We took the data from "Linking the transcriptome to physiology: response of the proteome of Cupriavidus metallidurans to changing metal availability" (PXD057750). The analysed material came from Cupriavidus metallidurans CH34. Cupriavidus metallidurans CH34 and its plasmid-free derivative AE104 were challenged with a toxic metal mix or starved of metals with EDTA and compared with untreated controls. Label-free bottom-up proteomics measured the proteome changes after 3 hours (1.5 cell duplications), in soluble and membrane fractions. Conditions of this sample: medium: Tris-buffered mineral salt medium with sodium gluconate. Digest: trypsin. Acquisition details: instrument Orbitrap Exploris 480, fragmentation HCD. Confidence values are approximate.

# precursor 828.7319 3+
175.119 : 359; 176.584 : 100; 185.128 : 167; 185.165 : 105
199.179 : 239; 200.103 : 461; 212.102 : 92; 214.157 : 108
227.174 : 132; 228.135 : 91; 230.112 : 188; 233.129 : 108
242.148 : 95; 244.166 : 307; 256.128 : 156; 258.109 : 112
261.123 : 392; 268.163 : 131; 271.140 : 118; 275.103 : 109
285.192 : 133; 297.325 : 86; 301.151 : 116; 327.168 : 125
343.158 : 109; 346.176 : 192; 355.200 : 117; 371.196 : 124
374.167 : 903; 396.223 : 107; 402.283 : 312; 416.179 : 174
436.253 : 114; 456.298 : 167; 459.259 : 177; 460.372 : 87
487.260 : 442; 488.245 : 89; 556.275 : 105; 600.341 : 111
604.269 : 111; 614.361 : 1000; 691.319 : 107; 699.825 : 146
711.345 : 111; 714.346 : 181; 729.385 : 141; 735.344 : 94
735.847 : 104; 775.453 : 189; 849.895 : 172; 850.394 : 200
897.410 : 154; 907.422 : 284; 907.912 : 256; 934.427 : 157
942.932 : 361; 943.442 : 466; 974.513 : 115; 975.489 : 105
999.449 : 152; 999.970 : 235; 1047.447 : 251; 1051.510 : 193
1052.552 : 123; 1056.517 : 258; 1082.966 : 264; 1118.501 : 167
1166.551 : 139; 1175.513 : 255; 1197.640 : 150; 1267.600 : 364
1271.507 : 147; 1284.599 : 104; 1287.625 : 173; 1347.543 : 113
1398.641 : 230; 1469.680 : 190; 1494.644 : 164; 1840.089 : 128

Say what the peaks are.
614.361	y5
374.167	b3
943.442	y17^2 isotope
487.260	b4
1267.600	y11
942.932	y17^2
175.119	y1
402.283	y3
1398.641	y12
850.394	y15^2 isotope
346.176	a3
1469.680	y13
459.259	a4
416.179	internal ADTQ
849.895	y15^2
699.825	y12^2
729.385	y6
1166.551	y10
301.151	internal TQA
600.341	b5
275.103	b2
691.319	y12-NH3^2
735.847	y13^2 isotope
735.344	y13^2

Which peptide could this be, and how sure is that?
{"(pyro)-QYVLLADTQAMTDNAHDPDKVR": 0.99}

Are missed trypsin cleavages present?
1 altogether: after K20.

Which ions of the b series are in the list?
b2, b3, b4 and b5.

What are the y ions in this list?
y1, y3, y5, y6, y10, y11, y12, y13, y15 and y17.

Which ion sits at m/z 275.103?
m/z 275.103 = b2; the first 2 residues (QY), charge 1+.